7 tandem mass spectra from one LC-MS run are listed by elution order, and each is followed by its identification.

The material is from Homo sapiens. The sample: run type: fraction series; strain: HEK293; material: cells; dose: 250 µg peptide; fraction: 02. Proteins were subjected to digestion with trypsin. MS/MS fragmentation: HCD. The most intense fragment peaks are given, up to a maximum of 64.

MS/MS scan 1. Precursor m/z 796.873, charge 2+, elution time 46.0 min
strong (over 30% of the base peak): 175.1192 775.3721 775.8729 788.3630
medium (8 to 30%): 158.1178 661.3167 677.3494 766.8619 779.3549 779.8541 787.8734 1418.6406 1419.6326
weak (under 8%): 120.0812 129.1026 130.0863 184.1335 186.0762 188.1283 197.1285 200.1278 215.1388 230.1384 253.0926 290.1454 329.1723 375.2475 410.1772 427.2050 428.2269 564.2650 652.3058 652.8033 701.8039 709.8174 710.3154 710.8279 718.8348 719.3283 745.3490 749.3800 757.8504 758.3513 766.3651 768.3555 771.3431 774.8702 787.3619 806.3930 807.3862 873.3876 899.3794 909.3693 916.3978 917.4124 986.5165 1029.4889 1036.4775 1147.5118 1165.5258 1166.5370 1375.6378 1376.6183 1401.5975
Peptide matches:
* (+43.01)-LDRETEELHHDR (near certain)
Modifications: carbamylation on the N-terminus
Calculated monoisotopic mass: 1591.7339 Da
Fragment annotation:
129.1026,a1
175.1192,y1
253.0926,internal HD
290.1454,y2
410.1772,y3-NH3
427.2050,y3
428.2269,b3
564.2650,y4
652.3058,b10^2
652.8033,y10-NH3^2
661.3167,y10^2
677.3494,y5
709.8174,b11^2
710.3154,y11-NH3^2
718.8348,y11^2
787.3619,b6
787.8734,precursor-H2O^2
788.3630,precursor-NH3^2
806.3930,y6
899.3794,b7-NH3
916.3978,b7
917.4124,y7-H2O
1029.4889,b8
1036.4775,y8
1147.5118,y9-H2O
1165.5258,y9
1166.5370,b9
1401.5975,b11-NH3
1418.6406,b11
1419.6326,y11-NH3

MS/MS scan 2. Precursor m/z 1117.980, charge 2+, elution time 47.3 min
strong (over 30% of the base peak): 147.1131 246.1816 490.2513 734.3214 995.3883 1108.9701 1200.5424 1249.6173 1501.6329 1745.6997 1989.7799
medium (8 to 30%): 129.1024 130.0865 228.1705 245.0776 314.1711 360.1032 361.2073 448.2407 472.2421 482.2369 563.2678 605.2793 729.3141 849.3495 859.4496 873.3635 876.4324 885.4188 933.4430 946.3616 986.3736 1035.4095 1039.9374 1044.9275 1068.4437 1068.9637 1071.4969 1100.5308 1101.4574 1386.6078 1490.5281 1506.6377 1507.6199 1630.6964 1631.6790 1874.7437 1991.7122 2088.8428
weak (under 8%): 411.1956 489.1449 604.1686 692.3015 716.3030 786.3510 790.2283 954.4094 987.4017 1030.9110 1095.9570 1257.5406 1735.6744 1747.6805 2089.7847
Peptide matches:
* VGGGGTAGGDRWEGEDEDEDVK (very likely)
Modifications: none
Calculated monoisotopic mass: 2233.9360 Da
Fragment annotation:
129.1024,a2
130.0865,y1-NH3
147.1131,y1
228.1705,y2-H2O
245.0776,internal ED
246.1816,y2
360.1032,internal DED
361.2073,y3
411.1956,b6-H2O
472.2421,y4-H2O
482.2369,b7-H2O
489.1449,internal EDED
490.2513,y4
605.2793,y5
729.3141,b10
734.3214,y6
849.3495,y7
873.3635,b18^2
885.4188,b11
954.4094,y17^2
995.3883,b20^2
1035.4095,y9
1039.9374,y20^2
1044.9275,b21^2
1068.4437,y21^2
1071.4969,b12
1108.9701,precursor-H2O^2
1200.5424,b13
1386.6078,b15
1501.6329,b16
1506.6377,y12
1745.6997,b18
1874.7437,b19
1989.7799,b20
2088.8428,b21

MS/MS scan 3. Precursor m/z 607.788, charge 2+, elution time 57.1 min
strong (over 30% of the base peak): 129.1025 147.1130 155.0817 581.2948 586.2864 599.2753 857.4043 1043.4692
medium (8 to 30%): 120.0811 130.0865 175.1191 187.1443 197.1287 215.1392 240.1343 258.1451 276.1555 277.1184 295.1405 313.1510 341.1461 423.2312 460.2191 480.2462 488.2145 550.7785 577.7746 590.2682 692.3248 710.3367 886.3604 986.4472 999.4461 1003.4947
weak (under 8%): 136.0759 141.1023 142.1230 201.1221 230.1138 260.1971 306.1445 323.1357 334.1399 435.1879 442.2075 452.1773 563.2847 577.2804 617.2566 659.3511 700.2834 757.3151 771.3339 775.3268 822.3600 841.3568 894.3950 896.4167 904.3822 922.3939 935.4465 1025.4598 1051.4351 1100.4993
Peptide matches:
* (+43.01)-KGEFETGFEK (near certain)
Modifications: carbamylation on the N-terminus
Calculated monoisotopic mass: 1213.5615 Da
Fragment annotation:
120.0811,imm F
129.1025,y1-H2O
130.0865,y1-NH3
147.1130,y1
258.1451,y2-H2O
276.1555,y2
277.1184,internal EF
306.1445,internal TGF
334.1399,internal GEF
341.1461,b3-NH3
435.1879,internal FETG
480.2462,y4
488.2145,b4-NH3
563.2847,y5-H2O
581.2948,y5
599.2753,precursor-NH3^2
617.2566,b5-NH3
692.3248,y6-H2O
710.3367,y6
775.3268,b7-NH3
857.4043,y7
922.3939,b8-NH3
986.4472,y8
1025.4598,y9-H2O
1043.4692,y9
1051.4351,b9-NH3

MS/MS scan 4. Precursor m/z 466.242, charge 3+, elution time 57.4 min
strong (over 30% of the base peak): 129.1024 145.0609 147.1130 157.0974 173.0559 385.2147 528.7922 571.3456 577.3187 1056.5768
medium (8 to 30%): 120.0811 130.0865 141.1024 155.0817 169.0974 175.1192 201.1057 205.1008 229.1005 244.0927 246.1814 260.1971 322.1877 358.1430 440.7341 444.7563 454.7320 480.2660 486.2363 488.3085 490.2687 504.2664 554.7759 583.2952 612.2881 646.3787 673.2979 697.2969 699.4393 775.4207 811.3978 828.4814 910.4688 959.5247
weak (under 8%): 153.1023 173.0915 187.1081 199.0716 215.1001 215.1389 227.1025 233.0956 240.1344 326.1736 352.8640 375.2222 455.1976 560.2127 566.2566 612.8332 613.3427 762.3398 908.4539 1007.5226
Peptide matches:
* (+43.01)-EAPPMEKPEVVK (near certain)
Modifications: carbamylation on the N-terminus
Calculated monoisotopic mass: 1395.7068 Da
Fragment annotation:
129.1024,y1-H2O
130.0865,y1-NH3
141.1024,internal AP-CO
145.0609,a1
147.1130,y1
169.0974,internal AP
173.0559,b1
201.1057,internal PM-CO
227.1025,internal PE
229.1005,internal PM
244.0927,b2
246.1814,y2
326.1736,internal PEV
352.8640,y9^3
358.1430,internal PME
385.2147,y10^3
455.1976,internal PPME
480.2660,y8^2
486.2363,internal PMEK
528.7922,y9^2
571.3456,y5
577.3187,y10^2
583.2952,internal PPMEK
612.8332,y11^2
699.4393,y6
828.4814,y7
959.5247,y8
1056.5768,y9

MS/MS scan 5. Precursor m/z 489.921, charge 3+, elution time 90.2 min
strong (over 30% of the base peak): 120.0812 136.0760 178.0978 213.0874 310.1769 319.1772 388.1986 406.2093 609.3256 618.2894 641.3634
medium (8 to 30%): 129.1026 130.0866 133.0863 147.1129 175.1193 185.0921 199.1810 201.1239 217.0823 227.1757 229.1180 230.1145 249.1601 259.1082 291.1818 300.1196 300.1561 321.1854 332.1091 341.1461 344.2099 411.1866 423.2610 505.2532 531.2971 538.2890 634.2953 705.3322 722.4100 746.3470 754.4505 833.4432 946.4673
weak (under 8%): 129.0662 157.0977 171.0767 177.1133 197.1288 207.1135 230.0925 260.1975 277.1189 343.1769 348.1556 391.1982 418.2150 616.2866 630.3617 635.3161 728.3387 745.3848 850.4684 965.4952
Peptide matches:
* (+42.01)-YISPDQLADLYK (very likely)
Modifications: acetylation on the N-terminus
Calculated monoisotopic mass: 1466.7293 Da
Fragment annotation:
129.1026,y1-H2O
130.0866,y1-NH3
136.0760,imm Y
147.1129,y1
300.1196,internal SPD
300.1561,internal LAD
310.1769,y2
341.1461,internal PDQ
423.2610,y3
538.2890,y4
609.3256,y5
722.4100,y6
833.4432,y7-NH3
850.4684,y7
965.4952,y8

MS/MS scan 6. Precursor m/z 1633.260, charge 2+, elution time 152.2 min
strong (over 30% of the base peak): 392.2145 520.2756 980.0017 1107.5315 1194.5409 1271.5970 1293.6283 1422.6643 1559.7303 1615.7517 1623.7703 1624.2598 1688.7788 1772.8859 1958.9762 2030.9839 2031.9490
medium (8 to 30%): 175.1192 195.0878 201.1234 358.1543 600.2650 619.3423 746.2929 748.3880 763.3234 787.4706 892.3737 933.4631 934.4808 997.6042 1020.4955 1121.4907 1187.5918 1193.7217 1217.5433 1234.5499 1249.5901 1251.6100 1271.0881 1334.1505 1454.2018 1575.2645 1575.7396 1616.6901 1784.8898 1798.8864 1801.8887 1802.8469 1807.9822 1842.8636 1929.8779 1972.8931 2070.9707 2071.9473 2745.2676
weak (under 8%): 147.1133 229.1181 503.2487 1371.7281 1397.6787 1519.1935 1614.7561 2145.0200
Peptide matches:
* DIENQYETQITQIEHEVSSSGQEVQSSAK with an M+1 precursor (very likely)
* DIENQYETQITQ(+0.98)IEHEVSSSGQEVQSSAK (long shot)
Modifications: none
Calculated monoisotopic mass: 3263.5066 Da
Fragment annotation for the first candidate:
147.1133,y1
201.1234,a2
229.1181,b2
358.1543,b3
392.2145,y4
503.2487,y5-NH3
520.2756,y5
600.2650,b5
619.3423,y6
746.2929,b6-NH3
748.3880,y7
763.3234,b6
892.3737,b7
933.4631,y9
1020.4955,y10
1107.5315,y11
1121.4907,b9
1194.5409,y12
1217.5433,b10-NH3
1234.5499,b10
1251.6100,y23^2
1293.6283,y13
1422.6643,y14
1454.2018,y26^2
1559.7303,y15
1575.2645,y28^2
1623.7703,precursor-H2O^2
1624.2598,precursor-NH3^2
1688.7788,y16
1801.8887,y17
1842.8636,b15
2030.9839,y19
2070.9707,b17
2745.2676,b24

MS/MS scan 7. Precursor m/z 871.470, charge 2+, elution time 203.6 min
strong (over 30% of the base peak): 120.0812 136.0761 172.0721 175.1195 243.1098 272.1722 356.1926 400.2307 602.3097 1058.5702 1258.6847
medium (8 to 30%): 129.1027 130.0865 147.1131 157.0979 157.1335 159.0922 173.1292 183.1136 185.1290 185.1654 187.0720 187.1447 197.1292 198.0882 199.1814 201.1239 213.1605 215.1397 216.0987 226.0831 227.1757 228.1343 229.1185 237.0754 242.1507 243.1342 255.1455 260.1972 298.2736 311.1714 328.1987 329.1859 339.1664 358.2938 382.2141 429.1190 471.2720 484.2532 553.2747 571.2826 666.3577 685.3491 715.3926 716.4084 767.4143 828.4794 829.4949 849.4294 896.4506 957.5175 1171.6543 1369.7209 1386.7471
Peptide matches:
* (+43.01)-QALQSLTELLMAQPR (near certain)
Modifications: carbamylation on the N-terminus
Calculated monoisotopic mass: 1740.9193 Da
Fragment annotation:
157.1335,internal AL-CO
172.0721,b1
173.1292,internal SL-CO
175.1195,y1
183.1136,internal SL-H2O
185.1290,internal AL
187.1447,internal LT-CO
197.1292,internal LT-H2O
198.0882,internal QS-H2O
199.1814,internal LL-CO
201.1239,internal SL
215.1397,internal LT
216.0987,internal QS
226.0831,b2-NH3
227.1757,internal LL
242.1507,internal LQ
243.1098,b2
243.1342,internal EL
255.1455,y2-NH3
272.1722,y2
328.1987,a3
339.1664,b3-NH3
356.1926,b3
400.2307,y3
471.2720,y4
484.2532,b4
553.2747,b5-H2O
571.2826,b5
602.3097,y5
666.3577,b6-H2O
715.3926,y6
767.4143,b7-H2O
828.4794,y7
896.4506,b8-H2O
957.5175,y8
1058.5702,y9
1171.6543,y10
1258.6847,y11
1369.7209,y12-NH3
1386.7471,y12